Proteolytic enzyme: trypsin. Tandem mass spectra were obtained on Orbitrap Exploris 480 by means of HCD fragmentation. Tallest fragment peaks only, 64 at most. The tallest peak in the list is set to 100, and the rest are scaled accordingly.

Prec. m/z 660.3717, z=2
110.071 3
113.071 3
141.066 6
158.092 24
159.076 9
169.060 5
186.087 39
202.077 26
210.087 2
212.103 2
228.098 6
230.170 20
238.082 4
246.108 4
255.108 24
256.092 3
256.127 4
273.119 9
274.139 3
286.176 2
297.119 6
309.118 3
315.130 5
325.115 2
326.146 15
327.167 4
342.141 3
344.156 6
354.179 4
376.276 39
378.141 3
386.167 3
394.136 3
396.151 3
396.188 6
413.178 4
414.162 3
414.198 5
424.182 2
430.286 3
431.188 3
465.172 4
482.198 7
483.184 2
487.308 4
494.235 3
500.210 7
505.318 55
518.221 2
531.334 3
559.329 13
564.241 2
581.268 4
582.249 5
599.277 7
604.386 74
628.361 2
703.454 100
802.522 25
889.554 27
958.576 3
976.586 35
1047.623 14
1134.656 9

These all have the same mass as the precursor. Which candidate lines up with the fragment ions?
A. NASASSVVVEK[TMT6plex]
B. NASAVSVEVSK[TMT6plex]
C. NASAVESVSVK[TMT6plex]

The answer is A.

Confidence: high
What each peak is: 703.454 (y4) | 604.386 (y3) | 505.318 (y2) | 186.087 (b2) | 376.276 (y1) | 976.586 (y7) | 889.554 (y6) | 802.522 (y5) | 255.108 (b3-H2O) | 158.092 (a2) | 230.170 (whole tag) | 326.146 (b4-H2O) | 1047.623 (y8) | 273.119 (b3) | 1134.656 (y9) | 159.076 (AS internal) | 500.210 (b6-H2O) | 599.277 (b7-H2O) | 228.098 (SAS-H2O internal) | 344.156 (b4) | 141.066 (AS-H2O internal) | 169.060 (b2-NH3) | 487.308 (y2-H2O) | 256.127 (SSV-H2O internal) | 413.178 (b5-H2O) | 246.108 (SAS internal) | 431.188 (b5) | 256.092 (b3-NH3) | 414.162 (b5-NH3) | 274.139 (SSV internal) | 958.576 (y7-H2O) | 518.221 (b6) | 286.176 (SVV internal)